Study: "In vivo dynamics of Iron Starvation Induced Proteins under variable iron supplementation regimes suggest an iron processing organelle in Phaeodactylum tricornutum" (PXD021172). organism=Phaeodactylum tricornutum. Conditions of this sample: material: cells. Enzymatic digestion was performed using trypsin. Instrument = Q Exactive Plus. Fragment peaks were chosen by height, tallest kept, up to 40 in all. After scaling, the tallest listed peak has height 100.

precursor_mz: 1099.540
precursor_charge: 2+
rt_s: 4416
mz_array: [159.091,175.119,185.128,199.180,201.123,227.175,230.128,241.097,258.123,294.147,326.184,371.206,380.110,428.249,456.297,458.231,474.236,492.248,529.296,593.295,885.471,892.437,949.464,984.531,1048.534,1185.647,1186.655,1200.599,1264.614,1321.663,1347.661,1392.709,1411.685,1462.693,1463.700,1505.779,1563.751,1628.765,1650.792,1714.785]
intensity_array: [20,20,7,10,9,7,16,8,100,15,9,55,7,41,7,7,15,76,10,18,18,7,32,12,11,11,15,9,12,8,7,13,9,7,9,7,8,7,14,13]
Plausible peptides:
1. WALLSTDFSEVGGELTPTM[Oxidation]K, 99%
Chemical formula: C98H152N22O33S; Matched intensity: 78%; Backbone bonds with an ion: 11 of 19; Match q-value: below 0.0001; Taxon: Phaeodactylum tricornutum; Neutral mass: 2197.065 Da; Order not shown by the fragments: W1-A2, S5-D7, S9-E10, G13-L15, P17-T18, M19-K20
Identified fragments: 159.091 (imm W), 185.128 (int AL), 199.180 (int LL-CO), 201.123 (int LS), 227.175 (int LL), 230.128 (a2), 258.123 (b2), 294.147 (y2), 371.206 (b3), 428.249 (y4-CH4SO), 474.236 (y4-H2O), 492.248 (y4), 529.296 (y5-CH4SO), 593.295 (y5), 885.471 (y9-CH4SO), 892.437 (y8), 949.464 (y9), 984.531 (y10-CH4SO), 1048.534 (y10), 1264.614 (y12), 1411.685 (y13), 1563.751 (y15-CH4SO), 1650.792 (y16-CH4SO), 1714.785 (y16)